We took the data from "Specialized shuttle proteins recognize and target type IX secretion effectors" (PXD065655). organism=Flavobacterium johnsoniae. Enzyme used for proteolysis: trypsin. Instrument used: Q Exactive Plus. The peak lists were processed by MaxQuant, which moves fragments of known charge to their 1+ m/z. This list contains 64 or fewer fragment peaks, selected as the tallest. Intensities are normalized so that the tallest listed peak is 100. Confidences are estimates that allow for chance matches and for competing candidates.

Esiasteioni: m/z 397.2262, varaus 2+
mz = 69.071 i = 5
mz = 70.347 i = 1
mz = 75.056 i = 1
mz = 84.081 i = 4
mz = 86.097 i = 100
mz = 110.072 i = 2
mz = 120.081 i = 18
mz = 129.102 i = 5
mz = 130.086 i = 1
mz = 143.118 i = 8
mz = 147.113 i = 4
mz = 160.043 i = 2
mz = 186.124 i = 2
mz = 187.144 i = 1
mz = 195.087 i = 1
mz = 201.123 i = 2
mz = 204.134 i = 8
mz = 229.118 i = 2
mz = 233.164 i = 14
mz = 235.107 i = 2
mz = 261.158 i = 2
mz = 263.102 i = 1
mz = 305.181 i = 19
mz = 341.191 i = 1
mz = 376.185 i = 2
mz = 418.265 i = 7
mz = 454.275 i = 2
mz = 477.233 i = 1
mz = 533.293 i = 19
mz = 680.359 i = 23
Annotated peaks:
86.097 Imm-L/I
680.359 y6
305.181 y3
533.293 y5
120.081 Imm-F
233.164 a2
204.134 y2
418.265 y4
129.102 y1-18
147.113 y1
84.081 Imm-K-17
201.123 y4-17^2
229.118 int. DI
261.158 b2
376.185 b3
186.124 y2-18
235.107 int. FD-28
130.086 y1-17
263.102 int. FD
477.233 int. FDIT
Rank 1: IFDITGK (high, 99%)
Formula: C37H60N8O11 | Calculated mass: 792.4382 Da | Precursor error: -0.4 ppm | Bonds covered: 6 of 6 | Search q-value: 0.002 | Protein's organism: Flavobacterium johnsoniae | Precursor neutral mass: 792.438 Da | Peptide ends: one end was not made by the enzyme | Order not shown by the fragments: none